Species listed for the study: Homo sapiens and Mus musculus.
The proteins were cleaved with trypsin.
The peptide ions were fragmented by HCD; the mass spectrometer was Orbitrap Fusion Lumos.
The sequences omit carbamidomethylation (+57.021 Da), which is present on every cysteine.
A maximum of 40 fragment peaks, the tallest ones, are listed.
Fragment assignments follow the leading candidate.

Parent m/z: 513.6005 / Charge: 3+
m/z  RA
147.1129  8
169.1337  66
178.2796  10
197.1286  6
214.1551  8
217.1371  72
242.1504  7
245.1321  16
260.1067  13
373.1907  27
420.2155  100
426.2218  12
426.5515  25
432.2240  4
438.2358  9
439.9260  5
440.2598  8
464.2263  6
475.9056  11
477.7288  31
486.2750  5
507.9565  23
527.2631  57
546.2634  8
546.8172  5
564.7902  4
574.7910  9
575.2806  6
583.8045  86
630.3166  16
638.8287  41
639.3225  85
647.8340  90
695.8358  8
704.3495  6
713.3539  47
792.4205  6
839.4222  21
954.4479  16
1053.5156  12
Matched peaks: 147.1129 y1; 214.1551 int(QL-CO); 217.1371 a2; 242.1504 int(QL); 245.1321 b2; 260.1067 int(MQ); 373.1907 b3; 420.2155 y10 2+; 432.2240 y6; 475.9056 y15 3+; 477.7288 y11 2+; 486.2750 b4; 527.2631 y12 2+; 546.2634 y8; 583.8045 y13 2+; 638.8287 y14-H2O 2+; 639.3225 y14-NH3 2+; 647.8340 y14 2+; 704.3495 y15-H2O 2+; 713.3539 y15 2+; 839.4222 y10; 954.4479 y11; 1053.5156 y12
ID: LMQLVDHRGGGGGGGK
Probability: 0.99
Molecular formula: C63H107N23O20S | Theoretical neutral mass: 1537.7783 Da | Precursor error: +0.9 ppm | Matched intensity: 77% | Bonds covered: 9 of 15 | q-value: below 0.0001 | Protein: RNA helicase (Ddx17, Q3U741)